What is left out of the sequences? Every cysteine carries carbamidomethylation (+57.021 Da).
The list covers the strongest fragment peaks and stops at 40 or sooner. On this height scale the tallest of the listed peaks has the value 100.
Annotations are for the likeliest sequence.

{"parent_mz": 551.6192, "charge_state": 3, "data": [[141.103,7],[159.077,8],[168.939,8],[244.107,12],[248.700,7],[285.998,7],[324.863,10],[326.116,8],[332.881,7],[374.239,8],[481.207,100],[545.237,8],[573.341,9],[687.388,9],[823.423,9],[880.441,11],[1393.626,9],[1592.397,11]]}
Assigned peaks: y4 = 374.239 | y6 = 573.341 | y8 = 823.423 | y9 = 880.441 | b2 = 244.107
Proposed sequence: GWAPTFIGYSAQGLGK (prob. 90%)
PTMs: none
Calculated mass: 1651.8358 Da
Bonds covered: 5 of 15
Measured neutral mass: 1651.836 Da

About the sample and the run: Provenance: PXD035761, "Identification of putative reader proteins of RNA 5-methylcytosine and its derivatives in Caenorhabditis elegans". Sampled organism(s): Caenorhabditis elegans. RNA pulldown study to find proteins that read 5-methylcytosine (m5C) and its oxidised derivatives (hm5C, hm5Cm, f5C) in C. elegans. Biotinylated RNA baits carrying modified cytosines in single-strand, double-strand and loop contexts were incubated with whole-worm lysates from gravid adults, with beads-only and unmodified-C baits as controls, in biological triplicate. The sample: material: whole worm lysate, RNA bait pulldown; time: gravid adult; medium: NGM plates with E. coli HB101. The sample was digested using trypsin. Source instrument: Q Exactive. Where isotope peaks gave a fragment's charge, it was converted to its singly charged m/z.